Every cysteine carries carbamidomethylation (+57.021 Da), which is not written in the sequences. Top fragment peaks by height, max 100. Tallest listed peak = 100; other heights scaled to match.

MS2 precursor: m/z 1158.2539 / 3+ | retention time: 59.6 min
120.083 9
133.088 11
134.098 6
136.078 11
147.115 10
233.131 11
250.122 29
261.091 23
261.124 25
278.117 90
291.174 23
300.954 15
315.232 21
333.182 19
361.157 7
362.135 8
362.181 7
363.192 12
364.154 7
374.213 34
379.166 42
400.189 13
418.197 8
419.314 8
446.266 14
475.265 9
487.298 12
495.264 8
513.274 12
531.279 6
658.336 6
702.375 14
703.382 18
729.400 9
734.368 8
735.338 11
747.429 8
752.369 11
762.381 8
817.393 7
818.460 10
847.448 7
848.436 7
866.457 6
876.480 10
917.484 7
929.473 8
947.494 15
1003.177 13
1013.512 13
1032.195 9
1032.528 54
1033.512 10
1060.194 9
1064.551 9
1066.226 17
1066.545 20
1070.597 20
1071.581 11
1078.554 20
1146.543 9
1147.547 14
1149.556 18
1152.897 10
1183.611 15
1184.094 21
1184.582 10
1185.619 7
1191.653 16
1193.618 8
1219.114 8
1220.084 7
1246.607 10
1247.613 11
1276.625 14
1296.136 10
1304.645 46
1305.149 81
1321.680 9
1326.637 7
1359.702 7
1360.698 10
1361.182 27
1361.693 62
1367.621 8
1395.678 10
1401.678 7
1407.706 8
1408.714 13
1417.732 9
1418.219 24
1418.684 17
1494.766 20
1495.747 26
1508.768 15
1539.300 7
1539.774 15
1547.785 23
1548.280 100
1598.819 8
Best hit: NYTPYLIGNAGSQSLTHFLAMEGMGESLTNKK (probable)
PTMs: none
Monoisotopic mass: 3471.6803 Da
Mass error: +17.2 ppm
Matched intensity: 43%
Bond coverage: 11 of 31
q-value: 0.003
From protein: Protein DltD (dltD, A0AAW9K235)
Organism: Carnobacterium maltaromaticum
Ions assigned: [(120.08, "Imm-F"), (136.08, "Imm-Y"), (147.12, "y(1)+"), (250.12, "a(2)+"), (261.09, "b(2)-NH3+"), (278.12, "b(2)+"), (361.16, "b(3)-H2O+"), (362.14, "b(3)-NH3+"), (374.21, "int. PYL"), (379.17, "b(3)+"), (475.27, "int. TPYL"), (487.30, "int. PYLI"), (495.26, "y(9)-H2O++"), (734.37, "b(6)-H2O+"), (735.34, "b(6)-NH3+"), (752.37, "b(6)+"), (847.45, "b(7)-H2O+"), (848.44, "b(7)-NH3+"), (876.48, "y(8)+"), (1032.20, "y(29)+++"), (1064.55, "y(10)+"), (1066.55, "b(20)-NH3++"), (1147.55, "b(11)-NH3+"), (1219.11, "y(23)++"), (1296.14, "y(25)-NH3++"), (1304.65, "y(25)++"), (1305.15, "y(25)++ iso1"), (1361.18, "y(26)++"), (1361.69, "y(26)++ iso1"), (1395.68, "y(13)+"), (1408.71, "y(27)-H2O++"), (1417.73, "y(27)++"), (1508.77, "y(14)+"), (1547.79, "y(29)++")]

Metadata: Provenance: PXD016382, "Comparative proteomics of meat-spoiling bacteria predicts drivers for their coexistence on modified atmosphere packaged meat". Sample conditions: material: bacterial cells; medium: meat simulation medium; time: exponential growth phase. Protein cleavage by trypsin. The instrument in this experiment was Q Exactive HF-X; ions were fragmented by HCD.